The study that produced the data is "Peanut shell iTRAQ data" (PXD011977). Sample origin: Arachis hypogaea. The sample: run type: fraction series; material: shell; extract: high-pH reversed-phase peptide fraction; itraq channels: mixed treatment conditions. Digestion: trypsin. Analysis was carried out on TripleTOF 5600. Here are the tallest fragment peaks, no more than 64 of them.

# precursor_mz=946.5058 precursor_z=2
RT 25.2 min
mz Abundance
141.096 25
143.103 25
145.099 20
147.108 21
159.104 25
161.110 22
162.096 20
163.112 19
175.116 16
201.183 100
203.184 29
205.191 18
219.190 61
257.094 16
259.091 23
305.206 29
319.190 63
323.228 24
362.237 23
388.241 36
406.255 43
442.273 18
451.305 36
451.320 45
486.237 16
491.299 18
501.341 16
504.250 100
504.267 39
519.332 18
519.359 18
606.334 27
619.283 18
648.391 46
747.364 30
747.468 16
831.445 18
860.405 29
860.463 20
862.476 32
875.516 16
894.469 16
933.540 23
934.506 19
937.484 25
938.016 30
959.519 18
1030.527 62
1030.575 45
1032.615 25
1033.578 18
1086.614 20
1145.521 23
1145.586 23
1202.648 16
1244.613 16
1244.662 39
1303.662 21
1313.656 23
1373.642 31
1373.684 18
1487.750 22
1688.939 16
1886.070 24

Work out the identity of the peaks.
175.116 y1 +R
504.250 y5
619.283 y6 +D
860.405 y9 +IGA
1030.527 y11 +AV
1244.613 y13 +VD
1373.684 y14 +E
406.255 b1 +[iTRAQ8plex]-T
519.332 b2 +L
648.391 b3 +E
747.468 b4 +V
862.476 b5 +D
486.237 y5-H2O
501.341 b2-H2O
937.484 precursor-H2O++

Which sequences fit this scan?
[iTRAQ8plex]-TLEVDAVIGADGANSR
Probability correct: 99%

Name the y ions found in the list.
y1, y5, y6, y9, y11, y13 and y14.

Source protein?
Geranylgeranyl diphosphate reductase, chloroplastic (Ahy_A01g000099, A0A445EJB4), residues 199 to 214 (other genes whose proteins hold it: 3).

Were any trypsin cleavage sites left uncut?
No, none.

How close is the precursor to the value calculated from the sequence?
The calculated m/z is 946.5050, so the error is +0.9 ppm.